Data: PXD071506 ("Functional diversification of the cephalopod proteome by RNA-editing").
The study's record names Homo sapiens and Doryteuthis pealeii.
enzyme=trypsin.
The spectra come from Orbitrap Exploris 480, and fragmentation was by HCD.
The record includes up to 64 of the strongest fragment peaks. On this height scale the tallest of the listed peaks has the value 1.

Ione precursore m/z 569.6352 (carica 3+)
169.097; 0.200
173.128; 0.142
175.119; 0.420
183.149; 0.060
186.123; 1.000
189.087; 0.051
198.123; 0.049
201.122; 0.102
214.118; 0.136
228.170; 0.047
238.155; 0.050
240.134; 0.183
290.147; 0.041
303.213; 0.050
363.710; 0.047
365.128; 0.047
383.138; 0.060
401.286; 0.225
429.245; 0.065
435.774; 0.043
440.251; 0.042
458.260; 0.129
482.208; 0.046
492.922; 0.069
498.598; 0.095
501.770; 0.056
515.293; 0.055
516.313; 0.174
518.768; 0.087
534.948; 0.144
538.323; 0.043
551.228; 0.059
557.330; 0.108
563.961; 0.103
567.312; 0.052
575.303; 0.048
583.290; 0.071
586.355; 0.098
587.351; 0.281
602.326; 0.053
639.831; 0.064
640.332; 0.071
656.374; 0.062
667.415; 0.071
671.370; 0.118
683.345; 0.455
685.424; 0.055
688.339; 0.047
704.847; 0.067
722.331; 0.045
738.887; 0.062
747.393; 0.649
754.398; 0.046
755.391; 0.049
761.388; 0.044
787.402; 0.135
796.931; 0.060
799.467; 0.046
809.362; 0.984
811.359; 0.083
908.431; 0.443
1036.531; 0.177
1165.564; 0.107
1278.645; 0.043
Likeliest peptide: NVKSLEKVC[+119.0041]ADLIR
Match confidence: 90%
Mods: cysteinylation on C9 | Calculated mass: 1705.8855 Da | Error: -1.0 ppm | Cleavages seen: 12 of 13 | Source protein: Small ribosomal subunit protein uS10 (RPS20, P60866)
Peak annotations:
SL-CO internal: 173.128
y1: 175.119
a2: 186.123
SL internal: 201.122
b2: 214.118
VK internal: 228.170
y3: 401.286
b4: 429.245
KSLE internal: 458.260
y12+++: 498.598
y4: 516.313
y8++: 518.768
prec-NH3+++: 563.961
y9++: 583.290
y5: 587.351
y10++: 639.831
y10++ iso1: 640.332
b6: 671.370
y11++: 683.345
y12-NH3++: 738.887
y12++: 747.393
y13++: 796.931
b7: 799.467
y6: 809.362
y7: 908.431
y8: 1036.531
y9: 1165.564
y10: 1278.645